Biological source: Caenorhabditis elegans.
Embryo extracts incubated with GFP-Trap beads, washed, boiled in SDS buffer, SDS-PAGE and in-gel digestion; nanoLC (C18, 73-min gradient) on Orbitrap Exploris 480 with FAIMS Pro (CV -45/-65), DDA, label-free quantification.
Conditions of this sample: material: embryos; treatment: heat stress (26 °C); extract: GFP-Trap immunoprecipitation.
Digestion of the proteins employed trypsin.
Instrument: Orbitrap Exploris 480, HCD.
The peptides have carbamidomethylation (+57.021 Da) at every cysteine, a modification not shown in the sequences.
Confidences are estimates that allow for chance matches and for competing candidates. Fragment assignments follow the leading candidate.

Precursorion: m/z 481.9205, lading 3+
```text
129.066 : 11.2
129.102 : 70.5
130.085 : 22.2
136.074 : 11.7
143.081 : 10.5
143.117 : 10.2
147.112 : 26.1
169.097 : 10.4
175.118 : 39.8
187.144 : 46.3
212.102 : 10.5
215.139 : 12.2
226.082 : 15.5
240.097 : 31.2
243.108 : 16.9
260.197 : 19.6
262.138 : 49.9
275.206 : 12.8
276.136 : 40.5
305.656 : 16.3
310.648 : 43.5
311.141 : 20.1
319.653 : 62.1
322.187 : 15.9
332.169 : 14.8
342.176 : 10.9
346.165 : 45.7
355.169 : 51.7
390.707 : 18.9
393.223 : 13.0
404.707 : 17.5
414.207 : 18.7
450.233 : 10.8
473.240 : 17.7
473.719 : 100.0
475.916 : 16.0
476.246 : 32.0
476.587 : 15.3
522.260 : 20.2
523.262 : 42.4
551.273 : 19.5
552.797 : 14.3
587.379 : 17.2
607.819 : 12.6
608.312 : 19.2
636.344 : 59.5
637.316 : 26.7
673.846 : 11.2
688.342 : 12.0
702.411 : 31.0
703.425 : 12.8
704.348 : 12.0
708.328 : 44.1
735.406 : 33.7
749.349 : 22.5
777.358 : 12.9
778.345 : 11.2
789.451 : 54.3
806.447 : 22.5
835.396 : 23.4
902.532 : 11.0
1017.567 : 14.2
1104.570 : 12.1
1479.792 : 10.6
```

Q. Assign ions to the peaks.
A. y1 +R = 175.118; y4 +NAY = 523.262; y4(2+) = 262.138; y5 +L = 636.344; y6 +V = 735.406; y7 +A = 806.447; b3 +RQE = 414.207; b4 +H = 551.273; b4(2+) = 276.136; b5(2+) +S = 319.653; b6(2+) +A = 355.169; b7(2+) +V = 404.707; b5-H2O(2+) = 310.648; b5-NH3(2+) = 311.141; b6-H2O(2+) = 346.165; prec-H2O(3+) = 475.916; prec-NH3(3+) = 476.246; Y immonium = 136.074

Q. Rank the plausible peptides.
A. RQEHSAVLNAYR (almost certain, 99%)